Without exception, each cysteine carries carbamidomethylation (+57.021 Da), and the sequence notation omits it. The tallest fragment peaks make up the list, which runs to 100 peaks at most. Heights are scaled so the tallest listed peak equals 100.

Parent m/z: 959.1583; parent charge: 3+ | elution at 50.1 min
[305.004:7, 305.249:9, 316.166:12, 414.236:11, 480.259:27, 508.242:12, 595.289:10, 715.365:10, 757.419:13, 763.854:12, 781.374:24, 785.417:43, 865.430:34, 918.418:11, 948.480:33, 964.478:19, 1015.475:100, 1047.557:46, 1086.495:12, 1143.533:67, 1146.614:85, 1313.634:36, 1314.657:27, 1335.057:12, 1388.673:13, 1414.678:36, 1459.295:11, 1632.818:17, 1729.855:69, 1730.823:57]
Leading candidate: KVADTNGVYVVPAFTGLGAPHWDAYAR (confident)
Modifications: none
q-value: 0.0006
From protein: Glycerol kinase (glpK, E6MJW5)
Organism: Pseudoramibacter alactolyticus
Neutral mass: 2874.453 Da
Order not shown by the fragments: K1-D4, T5-V8, A13-F14, G16-L17, A24-R27
Fragment annotation: y4+ 480.259 | y5+ 595.289 | y6+ 781.374 | y7+ 918.418 | y8+ 1015.475 | y8++ 508.242 | y9+ 1086.495 | y10+ 1143.533 | y12+ 1313.634 | y13+ 1414.678 | y15+ 1632.818 | y16+ 1729.855 | y16++ 865.430 | y18++ 964.478 | b4+ 414.236 | b8+ 785.417 | b9+ 948.480 | b10+ 1047.557 | b11+ 1146.614 | a8+ 757.419 | internal PAF 316.166

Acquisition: Species listed for the study: Anaerostipes caccae and Pseudoramibacter alactolyticus. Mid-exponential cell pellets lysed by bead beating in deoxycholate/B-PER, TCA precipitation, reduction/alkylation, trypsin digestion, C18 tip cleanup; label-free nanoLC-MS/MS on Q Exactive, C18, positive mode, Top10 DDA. The digest was prepared with trypsin. Instrument used: Q Exactive. Fragmentation used: HCD.